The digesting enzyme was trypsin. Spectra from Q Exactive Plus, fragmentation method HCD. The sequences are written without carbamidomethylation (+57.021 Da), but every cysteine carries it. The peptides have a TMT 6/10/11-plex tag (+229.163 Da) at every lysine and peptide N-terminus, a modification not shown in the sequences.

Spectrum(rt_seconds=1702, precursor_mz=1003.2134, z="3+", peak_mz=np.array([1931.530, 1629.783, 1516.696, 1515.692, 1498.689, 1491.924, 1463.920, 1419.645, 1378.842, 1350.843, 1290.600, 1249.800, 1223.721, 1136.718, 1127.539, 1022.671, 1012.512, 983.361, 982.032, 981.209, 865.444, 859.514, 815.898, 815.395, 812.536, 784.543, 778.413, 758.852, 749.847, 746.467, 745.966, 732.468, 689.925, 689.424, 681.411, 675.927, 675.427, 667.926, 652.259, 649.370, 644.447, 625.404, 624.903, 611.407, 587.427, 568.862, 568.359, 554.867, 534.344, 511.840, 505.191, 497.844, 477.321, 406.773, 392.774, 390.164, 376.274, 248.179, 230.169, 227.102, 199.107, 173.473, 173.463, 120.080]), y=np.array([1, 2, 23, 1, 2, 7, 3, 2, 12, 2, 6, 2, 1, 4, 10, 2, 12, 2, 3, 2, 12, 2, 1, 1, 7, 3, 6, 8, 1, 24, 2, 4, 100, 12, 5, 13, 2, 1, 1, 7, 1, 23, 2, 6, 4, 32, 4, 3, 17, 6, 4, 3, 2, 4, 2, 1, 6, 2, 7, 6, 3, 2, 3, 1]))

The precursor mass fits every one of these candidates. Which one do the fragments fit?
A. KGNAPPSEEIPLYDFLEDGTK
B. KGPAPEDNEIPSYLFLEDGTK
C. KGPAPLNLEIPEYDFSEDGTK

C, KGPAPLNLEIPEYDFSEDGTK. The b and y ion matches total 7 for A, 9 for B and 29 for C.

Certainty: confident
Labelled peaks: y1 376.27, y2 477.32, y3 534.34, y4 649.37, y5 778.41, y6 865.44, y7 1012.51, y8 1127.54, y9 1290.60, y10 1419.65, y11 1516.70, y11++ 758.85, y12 1629.78, y12++ 815.40, b1 587.43, b2 644.45, b4 812.54, b4++ 406.77, b6 1022.67, b6++ 511.84, b7 1136.72, b7++ 568.86, b8 1249.80, b8++ 625.40, b9 1378.84, b9++ 689.93, b10 1491.92, b10++ 746.47, b12++ 859.51, y11-H2O 1498.69, y11-H2O++ 749.85, b9-NH3++ 681.41, a4 784.54, a9 1350.84, int. PE-CO 199.11, int. PE 227.10, int. PEY 390.16, int. PEYD 505.19, int. PEYDF 652.26, imm. F 120.08, tag ion 230.17, y12++ 13C 815.90